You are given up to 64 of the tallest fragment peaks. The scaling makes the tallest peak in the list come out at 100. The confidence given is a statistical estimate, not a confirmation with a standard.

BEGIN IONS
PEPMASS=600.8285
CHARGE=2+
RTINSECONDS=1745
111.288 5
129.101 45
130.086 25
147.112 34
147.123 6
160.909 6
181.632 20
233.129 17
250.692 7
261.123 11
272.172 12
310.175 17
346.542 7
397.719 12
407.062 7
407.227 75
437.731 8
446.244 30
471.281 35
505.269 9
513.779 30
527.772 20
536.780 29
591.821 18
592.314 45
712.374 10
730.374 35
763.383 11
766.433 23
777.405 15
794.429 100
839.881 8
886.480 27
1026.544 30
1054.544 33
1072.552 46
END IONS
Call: KWRPPEPYK - firm, 99%
Calculated mass: 1199.6451 Da; Precursor mass error: -2.2 ppm; Explained intensity: 84%; Cleavages seen: 6 of 8; Residues the ladder does not order: P4-E6
Fragment assignments:
| m/z | ion |
|---|---|
| 147.112 | y1 |
| 310.175 | y2 |
| 407.227 | y3 |
| 730.374 | y6 |
| 886.480 | y7 |
| 1072.552 | y8 |
| 536.780 | y8²⁺ |
| 471.281 | b3 |
| 794.429 | b6 |
| 397.719 | b6²⁺ |
| 446.244 | b7²⁺ |
| 1054.544 | b8 |
| 527.772 | b8²⁺ |
| 129.101 | y1-H2O |
| 130.086 | y1-NH3 |
| 777.405 | b6-NH3 |
| 437.731 | b7-NH3²⁺ |
| 766.433 | a6 |
| 1026.544 | a8 |
| 591.821 | p-H2O²⁺ |
| 592.314 | p-NH3²⁺ |
| 233.129 | internal PY-CO |
| 261.123 | internal PY |

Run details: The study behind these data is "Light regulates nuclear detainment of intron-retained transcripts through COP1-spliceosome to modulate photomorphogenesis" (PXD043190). Organism: Arabidopsis thaliana. Conditions of this sample: genotype: DCS1 overexpression (YFP tag); treatment: immunoprecipitation bait DCS1 (YFP tag). Digestion enzyme: trypsin. Fragment spectra were generated by HCD and measured on Orbitrap Fusion.